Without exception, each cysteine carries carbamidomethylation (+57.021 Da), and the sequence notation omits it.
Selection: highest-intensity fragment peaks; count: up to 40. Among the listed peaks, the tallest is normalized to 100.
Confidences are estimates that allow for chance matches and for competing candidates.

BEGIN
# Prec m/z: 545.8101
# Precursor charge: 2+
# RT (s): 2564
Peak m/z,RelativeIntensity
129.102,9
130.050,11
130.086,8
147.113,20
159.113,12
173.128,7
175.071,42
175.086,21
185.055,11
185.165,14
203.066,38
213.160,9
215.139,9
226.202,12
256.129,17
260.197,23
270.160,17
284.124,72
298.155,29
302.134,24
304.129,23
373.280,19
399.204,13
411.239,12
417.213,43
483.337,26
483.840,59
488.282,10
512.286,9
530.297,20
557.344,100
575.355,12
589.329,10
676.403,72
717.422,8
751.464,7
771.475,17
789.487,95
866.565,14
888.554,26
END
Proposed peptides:
1. DSVLTW(ox)LLK: fairly confident, 90%
Modifications: oxidation on W6; Elemental formula: C51H83N11O15; Theoretical neutral mass: 1089.6070 Da; Cleavages seen: 7 of 8; Stretches of unproven order: D1-S2
Fragment matches: 129.102 is y1-H2O | 130.086 is y1-NH3 | 147.113 is y1 | 175.071 is a2 | 185.055 is b2-H2O | 185.165 is internal VL-CO | 203.066 is b2 | 213.160 is internal VL | 215.139 is internal LT | 260.197 is y2 | 284.124 is b3-H2O | 302.134 is b3 | 304.129 is internal TW(ox) | 373.280 is y3 | 399.204 is internal LTW(ox)-H2O | 417.213 is internal LTW(ox) | 530.297 is internal LTW(ox)L | 557.344 is y4-H2O | 575.355 is y4 | 676.403 is y5 | 771.475 is y6-H2O | 789.487 is y6 | 888.554 is y7

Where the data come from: Taxonomy: Homo sapiens. Purified KIF1C-GFP (with or without PTPN21-FERM) crosslinked with BS3 or EDC/sulfo-NHS, quenched, reduced, alkylated, trypsin digested, C18 stage-tip desalted; nano LC-MS/MS on Orbitrap Fusion, HCD, top speed mode. Sample conditions: material: purified recombinant KIF1C-GFP; treatment: none (KIF1C alone); salt: 500 mM NaCl. Cleavage enzyme: trypsin. The spectra were recorded on Orbitrap Fusion.